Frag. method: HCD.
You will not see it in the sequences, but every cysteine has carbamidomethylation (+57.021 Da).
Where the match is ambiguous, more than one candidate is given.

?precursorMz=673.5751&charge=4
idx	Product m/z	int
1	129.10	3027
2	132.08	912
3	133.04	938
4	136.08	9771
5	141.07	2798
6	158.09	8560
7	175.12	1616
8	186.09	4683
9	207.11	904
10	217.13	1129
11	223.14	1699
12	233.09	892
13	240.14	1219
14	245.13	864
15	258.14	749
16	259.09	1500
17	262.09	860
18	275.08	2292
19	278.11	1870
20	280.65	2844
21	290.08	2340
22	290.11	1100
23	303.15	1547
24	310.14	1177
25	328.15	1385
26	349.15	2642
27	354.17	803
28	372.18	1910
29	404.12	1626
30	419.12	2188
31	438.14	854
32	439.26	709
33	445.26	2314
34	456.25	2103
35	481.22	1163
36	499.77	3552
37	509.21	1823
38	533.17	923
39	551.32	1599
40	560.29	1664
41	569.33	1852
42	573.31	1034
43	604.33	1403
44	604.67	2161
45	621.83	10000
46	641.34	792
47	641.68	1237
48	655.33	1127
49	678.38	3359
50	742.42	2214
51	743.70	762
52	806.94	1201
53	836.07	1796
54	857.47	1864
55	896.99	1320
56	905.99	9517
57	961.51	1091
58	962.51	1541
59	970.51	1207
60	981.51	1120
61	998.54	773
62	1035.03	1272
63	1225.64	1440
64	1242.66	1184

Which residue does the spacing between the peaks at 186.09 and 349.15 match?
gap=163.06; residue=tyrosine (Y); residue mass=163.06

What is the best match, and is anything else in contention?
NAYNCEEPTEKLPFPIIDDRNR
Assignment confidence: confident

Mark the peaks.
175.12: y1
445.26: y3
223.14: y3²⁺
560.29: y4
280.65: y4²⁺
998.54: y8
499.77: y8²⁺
573.31: y9²⁺
1242.66: y10
621.83: y10²⁺
678.38: y11²⁺
742.42: y12²⁺
806.94: y13²⁺
857.47: y14²⁺
905.99: y15²⁺
604.33: y15³⁺
970.51: y16²⁺
1035.03: y17²⁺
743.70: y18³⁺
836.07: y20³⁺
186.09: b2
349.15: b3
981.51: y8-NH3
1225.64: y10-NH3
896.99: y15-H2O²⁺
961.51: y16-H2O²⁺
158.09: a2
217.13: internal-PF-CO
240.14: internal-EK-H2O
245.13: internal-PF
258.14: internal-EK
259.09: internal-EE
262.09: internal-CE-CO
275.08: internal-NC
278.11: internal-YN
290.08: internal-CE
310.14: internal-EPT-H2O
328.15: internal-EPT
404.12: internal-NCE
419.12: internal-CEE
438.14: internal-YNC
439.26: internal-PIID
456.25: internal-PTEK
533.17: internal-NCEE
569.33: internal-PTEKL
133.04: C(cam) immonium
136.08: Y immonium
604.67: y15³⁺ 13C

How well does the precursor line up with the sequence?
Error -1.7 ppm vs. calculated m/z 673.5762.

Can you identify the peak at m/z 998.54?
m/z 998.54 corresponds to y8, i.e. the last 8 residues (PIIDDRNR), charge 1+.

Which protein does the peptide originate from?
Peroxiredoxin-6 (PRDX6, P30041), residues 87 to 108.

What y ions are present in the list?
y1, y3, y4, y8, y9, y10, y11, y12, y13, y14, y15, y16, y17, y18 and y20.